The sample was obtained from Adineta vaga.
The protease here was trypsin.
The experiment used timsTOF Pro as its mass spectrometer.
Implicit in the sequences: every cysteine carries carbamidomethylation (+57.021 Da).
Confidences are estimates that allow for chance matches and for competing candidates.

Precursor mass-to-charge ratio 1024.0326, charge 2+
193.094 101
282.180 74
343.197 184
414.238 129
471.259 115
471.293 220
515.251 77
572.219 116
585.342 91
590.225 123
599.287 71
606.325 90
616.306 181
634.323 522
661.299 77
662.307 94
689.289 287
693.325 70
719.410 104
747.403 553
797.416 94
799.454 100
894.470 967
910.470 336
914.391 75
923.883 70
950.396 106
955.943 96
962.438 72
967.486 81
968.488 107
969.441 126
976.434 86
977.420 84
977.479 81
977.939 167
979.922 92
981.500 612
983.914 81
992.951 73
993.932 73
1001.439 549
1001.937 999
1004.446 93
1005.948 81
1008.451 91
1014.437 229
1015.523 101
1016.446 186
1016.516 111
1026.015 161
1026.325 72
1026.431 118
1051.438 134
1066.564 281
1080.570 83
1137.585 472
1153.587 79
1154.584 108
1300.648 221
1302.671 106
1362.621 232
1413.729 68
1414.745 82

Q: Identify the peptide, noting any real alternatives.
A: TQIAGYLYGVSPPDNPQVK [confident]

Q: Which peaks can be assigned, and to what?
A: y4+ 471.293, y5+ 585.342, y7+ 797.416, y8+ 894.470, y9+ 981.500, y10+ 1080.570, y11+ 1137.585, y12+ 1300.648, y13+ 1413.729, b3+ 343.197, b4+ 414.238, b5+ 471.259, b6+ 634.323, b7+ 747.403, b8+ 910.470, b9+ 967.486, b10+ 1066.564, b11+ 1153.587, b6-H2O+ 616.306, a6+ 606.325, a7+ 719.410, prec-NH3++ 1015.523, b11+ isotope 1154.584, y13+ isotope 1414.745

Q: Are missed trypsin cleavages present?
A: None present.

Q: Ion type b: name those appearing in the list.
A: b3, b4, b5, b6, b7, b8, b9, b10 and b11.

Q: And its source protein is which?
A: Pre-mRNA-processing-splicing factor 8 (XAT740_LOCUS2869, A0A813SPT7, Adineta ricciae), residues 2170 to 2188 (not unique: other genes encoding it, 14).